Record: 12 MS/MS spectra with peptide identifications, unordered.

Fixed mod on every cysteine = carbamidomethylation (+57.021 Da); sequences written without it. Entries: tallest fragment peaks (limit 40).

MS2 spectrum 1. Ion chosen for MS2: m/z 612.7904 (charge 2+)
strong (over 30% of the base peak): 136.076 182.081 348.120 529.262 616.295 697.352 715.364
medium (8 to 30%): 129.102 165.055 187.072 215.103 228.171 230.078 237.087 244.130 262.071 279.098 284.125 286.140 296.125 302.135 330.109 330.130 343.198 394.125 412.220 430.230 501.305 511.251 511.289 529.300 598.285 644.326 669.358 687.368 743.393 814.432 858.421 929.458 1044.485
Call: ADVKDSVVDNY, probability 99%
Mods: none
Chemical formula: C52H81N13O21
Monoisotopic mass: 1223.5670 Da
Error: -0.6 ppm
Intensity explained: 68%
What each peak is:
- Imm-Y, 136.076
- y1, 182.081
- b2, 187.072
- int DV, 215.103
- int VK, 228.171
- int DN, 230.078
- int KD, 244.130
- y2-17, 279.098
- int DSV-18, 284.125
- b3, 286.140
- y2, 296.125
- int DSV, 302.135
- int DVK, 343.198
- y3-17, 394.125
- int VKDS, 430.230
- b5-18, 511.251
- b5, 529.262
- b6-18, 598.285
- b6, 616.295
- a7, 687.368
- b7-18, 697.352
- b7, 715.364
- b8, 814.432
- b9, 929.458

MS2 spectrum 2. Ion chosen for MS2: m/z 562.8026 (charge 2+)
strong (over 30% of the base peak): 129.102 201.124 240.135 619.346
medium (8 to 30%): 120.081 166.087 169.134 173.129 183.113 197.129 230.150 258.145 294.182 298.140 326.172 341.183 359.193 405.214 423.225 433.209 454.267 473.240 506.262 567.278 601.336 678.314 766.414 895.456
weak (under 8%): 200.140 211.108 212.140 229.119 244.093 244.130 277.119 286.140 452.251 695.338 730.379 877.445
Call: TKEFPVEKF, probability 99%
Mods: none
Chemical formula: C54H81N11O15
Monoisotopic mass: 1123.5914 Da
Error: -0.6 ppm
Intensity explained: 45%
What each peak is:
- Imm-F, 120.081
- y1, 166.087
- b2-18, 212.140
- b2, 230.150
- y2, 294.182
- int PVE, 326.172
- b3-18, 341.183
- b3, 359.193
- y3-18, 405.214
- y3, 423.225
- int PVEK, 454.267
- int EFPV, 473.240
- b4, 506.262
- y5-18, 601.336
- y5, 619.346
- y6, 766.414
- y7-18, 877.445
- y7, 895.456

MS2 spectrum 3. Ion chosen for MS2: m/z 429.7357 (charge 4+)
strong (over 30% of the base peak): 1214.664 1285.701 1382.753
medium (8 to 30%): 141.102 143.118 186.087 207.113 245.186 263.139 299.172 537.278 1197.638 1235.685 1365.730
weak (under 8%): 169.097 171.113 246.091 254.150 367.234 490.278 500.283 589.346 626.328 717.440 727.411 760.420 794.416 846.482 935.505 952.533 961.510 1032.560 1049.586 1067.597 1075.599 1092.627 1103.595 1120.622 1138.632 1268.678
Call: VAYPAPRDEKVRAPF, probability 99%
Mods: none
Chemical formula: C79H122N22O21
Monoisotopic mass: 1714.9155 Da
Error: -1.0 ppm
Intensity explained: 69%
What each peak is:
- int PA-28, 141.102
- a2, 143.118
- int PA, 169.097
- b2, 171.113
- y2, 263.139
- y4, 490.278
- int PAPRD, 537.278
- y5, 589.346
- int PRDEK, 626.328
- y6, 717.440
- y7, 846.482
- y8, 961.510
- y10-17, 1197.638
- y10, 1214.664
- y11-17, 1268.678
- y11, 1285.701
- b12-17, 1365.730
- b12, 1382.753

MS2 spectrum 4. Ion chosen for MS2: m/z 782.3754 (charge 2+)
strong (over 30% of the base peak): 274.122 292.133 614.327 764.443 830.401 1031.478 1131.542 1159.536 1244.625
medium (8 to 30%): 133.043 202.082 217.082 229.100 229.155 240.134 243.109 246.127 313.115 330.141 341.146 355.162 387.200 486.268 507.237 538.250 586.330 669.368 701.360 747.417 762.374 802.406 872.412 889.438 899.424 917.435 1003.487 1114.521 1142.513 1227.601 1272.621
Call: RETVQSESNQICL, probability 99%
Mods: only the fixed ones
Chemical formula: C62H106N20O25S
Monoisotopic mass: 1562.7359 Da
Error: +0.2 ppm
Intensity explained: 73%
What each peak is:
- Imm-C(cam), 133.043
- int SN, 202.082
- int SE, 217.082
- int NQ, 243.109
- y2-18, 274.122
- y2, 292.133
- int SNQ, 330.141
- b3, 387.200
- b4, 486.268
- b9-18^2, 507.237
- a5, 586.330
- b5, 614.327
- b6, 701.360
- a7, 802.406
- b7, 830.401
- a8, 889.438
- b8-18, 899.424
- b8, 917.435
- a9, 1003.487
- b9, 1031.478
- a10, 1131.542
- b10-17, 1142.513
- b10, 1159.536
- a11, 1244.625
- b11, 1272.621

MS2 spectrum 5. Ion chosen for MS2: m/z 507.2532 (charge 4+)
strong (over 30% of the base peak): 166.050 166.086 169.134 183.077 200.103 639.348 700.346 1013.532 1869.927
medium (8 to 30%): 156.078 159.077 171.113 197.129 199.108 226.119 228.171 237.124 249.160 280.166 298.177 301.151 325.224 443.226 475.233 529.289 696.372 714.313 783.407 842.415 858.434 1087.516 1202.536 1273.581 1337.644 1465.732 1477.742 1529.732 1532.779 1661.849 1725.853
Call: AQTPVKQADGSTKDKM[+15.9949]SAF, probability 99%
Mods: oxidation on M16
Chemical formula: C85H140N24O31S
Monoisotopic mass: 2024.9837 Da
Error: -0.0 ppm
Intensity explained: 71%
What each peak is:
- int SA, 159.077
- y1, 166.086
- int PV-28, 169.134
- int TP-28, 171.113
- b2-17, 183.077
- int PV, 197.129
- int TP, 199.108
- b2, 200.103
- int VK, 228.171
- y2, 237.124
- int TPV-18, 280.166
- int TPV, 298.177
- b3, 301.151
- int PVK, 325.224
- int KQAD, 443.226
- int PVKQAD, 639.348
- y6, 714.313
- y7, 842.415
- y10, 1087.516
- y11, 1202.536
- y12, 1273.581
- y13-64, 1337.644
- y14-64, 1465.732
- y14, 1529.732
- y16-64, 1661.849
- y16, 1725.853

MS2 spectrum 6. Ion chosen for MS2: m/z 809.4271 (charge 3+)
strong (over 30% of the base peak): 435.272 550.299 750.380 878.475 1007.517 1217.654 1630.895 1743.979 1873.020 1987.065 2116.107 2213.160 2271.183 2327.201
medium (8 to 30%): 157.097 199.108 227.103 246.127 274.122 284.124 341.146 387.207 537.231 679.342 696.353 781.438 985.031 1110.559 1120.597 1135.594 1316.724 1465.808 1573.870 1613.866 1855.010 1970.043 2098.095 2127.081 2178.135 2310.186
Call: VGGPENELGTRVPIEKAEDRIF, probability 99%
Mods: none
Chemical formula: C106H172N30O35
Monoisotopic mass: 2425.2601 Da
Error: -0.3 ppm
Intensity explained: 87%
What each peak is:
- b2, 157.097
- int PE-28, 199.108
- int PE, 227.103
- int GPE, 284.124
- int PEN, 341.146
- y3, 435.272
- b6-17, 537.231
- y4, 550.299
- y5, 679.342
- y6, 750.380
- y7, 878.475
- y17-18^2, 985.031
- y8, 1007.517
- b11, 1110.559
- y9, 1120.597
- y20^2, 1135.594
- y10, 1217.654
- y11, 1316.724
- y13, 1573.870
- y14-17, 1613.866
- y14, 1630.895
- y15, 1743.979
- y16-18, 1855.010
- y16, 1873.020
- y17-17, 1970.043
- y17, 1987.065
- y18-18, 2098.095
- y18, 2116.107
- y19, 2213.160
- y21-17, 2310.186
- y21, 2327.201

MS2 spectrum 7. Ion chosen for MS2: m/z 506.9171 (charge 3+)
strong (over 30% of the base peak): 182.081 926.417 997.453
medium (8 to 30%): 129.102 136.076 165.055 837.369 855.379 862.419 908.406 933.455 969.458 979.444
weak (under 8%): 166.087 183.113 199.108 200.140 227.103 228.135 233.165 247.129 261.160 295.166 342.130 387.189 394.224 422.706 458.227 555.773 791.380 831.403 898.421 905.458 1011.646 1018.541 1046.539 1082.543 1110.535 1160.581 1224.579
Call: EM[+15.9949]HRVADAAINIY, probability 99%
Mods: oxidation on M2
Chemical formula: C65H103N19O21S
Monoisotopic mass: 1517.7297 Da
Error: -0.1 ppm
Intensity explained: 77%
What each peak is:
- Imm-Y, 136.076
- y1, 182.081
- int IN-28, 200.140
- int IN, 228.135
- y2, 295.166
- b10^2, 555.773
- b7-64, 791.380
- b7-18, 837.369
- b7, 855.379
- b8-64, 862.419
- a8, 898.421
- b8-18, 908.406
- b8, 926.417
- b9-64, 933.455
- a9, 969.458
- b9-18, 979.444
- b9, 997.453
- b10-64, 1046.539
- a10, 1082.543
- b10, 1110.535
- b11-64, 1160.581
- b11, 1224.579

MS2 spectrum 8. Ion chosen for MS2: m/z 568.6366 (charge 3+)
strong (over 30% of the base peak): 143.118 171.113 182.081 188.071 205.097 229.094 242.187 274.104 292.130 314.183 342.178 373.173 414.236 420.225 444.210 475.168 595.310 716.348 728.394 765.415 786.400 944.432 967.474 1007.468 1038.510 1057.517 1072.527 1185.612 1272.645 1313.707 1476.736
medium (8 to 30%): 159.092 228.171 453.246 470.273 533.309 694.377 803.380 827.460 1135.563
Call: VKGGNLKSEEEIKSW, probability 99%
Mods: none
Chemical formula: C75H122N20O25
Monoisotopic mass: 1702.8890 Da
Error: -0.6 ppm
Intensity explained: 29%
What each peak is:
- Imm-W, 159.092
- y1, 205.097
- b2, 228.171
- int GGN, 229.094
- y2, 292.130
- int GGNL, 342.178
- y3, 420.225
- int SEEE, 475.168
- y4, 533.309
- y8, 1007.468
- y9, 1135.563
- y13, 1476.736

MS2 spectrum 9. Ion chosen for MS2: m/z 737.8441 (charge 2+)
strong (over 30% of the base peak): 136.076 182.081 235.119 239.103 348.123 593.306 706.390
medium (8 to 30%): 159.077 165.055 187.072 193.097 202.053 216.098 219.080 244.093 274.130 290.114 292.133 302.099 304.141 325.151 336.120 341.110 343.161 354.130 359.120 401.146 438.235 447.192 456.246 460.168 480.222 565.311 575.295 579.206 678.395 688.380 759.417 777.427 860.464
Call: HPSGTIIATGGEDGY, probability 99%
Mods: none
Chemical formula: C63H95N17O24
Monoisotopic mass: 1473.6736 Da
Error: +0.0 ppm
Intensity explained: 75%
What each peak is:
- Imm-Y, 136.076
- int GT, 159.077
- y1, 182.081
- int GE, 187.072
- int TGG, 216.098
- b2, 235.119
- y2, 239.103
- int GGE, 244.093
- int GED, 302.099
- b3-18, 304.141
- y3-18, 336.120
- int PSGT, 343.161
- y3, 354.130
- int GGED, 359.120
- int PSGTI, 456.246
- b5, 480.222
- a6, 565.311
- b6-18, 575.295
- y6-18, 579.206
- b6, 593.306
- a7, 678.395
- b7-18, 688.380
- b7, 706.390
- b8-18, 759.417
- b8, 777.427
- b9-18, 860.464

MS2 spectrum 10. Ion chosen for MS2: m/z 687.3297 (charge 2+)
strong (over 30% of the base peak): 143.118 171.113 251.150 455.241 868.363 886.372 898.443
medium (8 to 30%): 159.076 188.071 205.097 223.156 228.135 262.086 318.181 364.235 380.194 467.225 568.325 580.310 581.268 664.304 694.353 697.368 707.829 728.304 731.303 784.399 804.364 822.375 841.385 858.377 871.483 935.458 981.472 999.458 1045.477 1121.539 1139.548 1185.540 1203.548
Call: AVGTM[+15.9949]NSEIHIW, probability 99%
Mods: oxidation on M5
Chemical formula: C60H92N16O19S
Monoisotopic mass: 1372.6445 Da
Error: +0.2 ppm
Intensity explained: 63%
What each peak is:
- a2, 143.118
- int GT, 159.076
- b2, 171.113
- y1, 205.097
- int IH-28, 223.156
- b3, 228.135
- int IH, 251.150
- int M[+15.9949]N, 262.086
- y2, 318.181
- int IHI, 364.235
- int EIH, 380.194
- y3, 455.241
- int SEIH, 467.225
- y4, 568.325
- y5, 697.368
- y6, 784.399
- y7, 898.443
- y8, 1045.477
- y10-64, 1139.548
- y10-18, 1185.540
- y10, 1203.548

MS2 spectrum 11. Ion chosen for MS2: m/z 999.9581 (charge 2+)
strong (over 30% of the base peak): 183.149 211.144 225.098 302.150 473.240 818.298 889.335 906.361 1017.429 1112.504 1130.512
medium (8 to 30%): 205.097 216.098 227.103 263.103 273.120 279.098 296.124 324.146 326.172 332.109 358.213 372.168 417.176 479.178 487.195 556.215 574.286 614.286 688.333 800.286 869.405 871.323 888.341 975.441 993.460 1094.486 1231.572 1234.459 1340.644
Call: HSFDSEDAKLPIFDTNY, probability 99%
Mods: none
Chemical formula: C90H127N21O31
Monoisotopic mass: 1997.9007 Da
Error: +0.5 ppm
Intensity explained: 75%
What each peak is:
- int LP-28, 183.149
- int LP, 211.144
- int TN, 216.098
- b2, 225.098
- int FD, 263.103
- y2-17, 279.098
- y2, 296.124
- int DSE, 332.109
- int PIF, 358.213
- b3, 372.168
- int PIFD, 473.240
- int FDSE, 479.178
- b4, 487.195
- b5-18, 556.215
- int PIFDT, 574.286
- b11^2, 614.286
- int PIFDTN, 688.333
- b7-18, 800.286
- b7, 818.298
- y7, 869.405
- b8-18, 871.323
- b8, 889.335
- b9, 1017.429
- b10-18, 1112.504
- b10, 1130.512
- b12, 1340.644

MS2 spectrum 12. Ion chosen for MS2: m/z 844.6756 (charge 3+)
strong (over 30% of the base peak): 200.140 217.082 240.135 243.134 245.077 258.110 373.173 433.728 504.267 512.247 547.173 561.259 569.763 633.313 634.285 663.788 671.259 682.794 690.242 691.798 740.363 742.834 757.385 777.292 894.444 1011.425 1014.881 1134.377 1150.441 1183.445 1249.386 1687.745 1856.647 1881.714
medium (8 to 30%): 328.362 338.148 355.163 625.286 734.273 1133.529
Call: KATEQQAHEDEDGDDDDEKDEL, probability 90%
Mods: none
Chemical formula: C99H150N28O50
Monoisotopic mass: 2531.0056 Da
Error: -0.2 ppm
Intensity explained: 57%
What each peak is:
- b2, 200.140
- int ED-28, 217.082
- y2-18, 243.134
- int ED, 245.077
- int EQ, 258.110
- int AHE, 338.148
- int DEK-18, 355.163
- int DEK, 373.173
- y4, 504.267
- b9^2, 512.247
- b10^2, 569.763
- y5, 633.313
- b11^2, 634.285
- b12-18^2, 682.794
- b12^2, 691.798
- b7-17, 740.363
- b7, 757.385
- b8, 894.444
- b18^2, 1014.881
- y10, 1150.441
- b17-18, 1881.714

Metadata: Sample origin: Caenorhabditis elegans. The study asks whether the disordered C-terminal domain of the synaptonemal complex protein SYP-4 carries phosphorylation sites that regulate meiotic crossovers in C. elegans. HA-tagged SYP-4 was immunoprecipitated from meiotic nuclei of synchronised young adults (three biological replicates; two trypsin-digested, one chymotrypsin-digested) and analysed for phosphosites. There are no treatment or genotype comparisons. Proteolysis: chymotrypsin.